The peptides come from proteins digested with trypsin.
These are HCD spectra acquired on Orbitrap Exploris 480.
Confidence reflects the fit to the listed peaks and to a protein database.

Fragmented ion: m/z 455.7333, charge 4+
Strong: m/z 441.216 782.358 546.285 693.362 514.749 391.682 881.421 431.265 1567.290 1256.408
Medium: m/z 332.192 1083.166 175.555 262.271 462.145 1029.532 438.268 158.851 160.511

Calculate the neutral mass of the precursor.
By the relation M = (m/z − 1.00728) × 4, M is 1818.904 Da.

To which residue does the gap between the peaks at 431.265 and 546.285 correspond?
Difference 115.020, in line with aspartate (D) (residue mass 115.027).

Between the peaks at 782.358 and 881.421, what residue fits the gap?
They sit 99.063 apart, and that matches valine (V) (residue mass 99.068).

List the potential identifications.
HRPDFEVFVFDVGQK (99%)

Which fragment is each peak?
332.192: y3, 391.682: b6++, 431.265: y4, 441.216: b7++, 514.749: b8++, 546.285: y5, 693.362: y6, 782.358: b6, 881.421: b7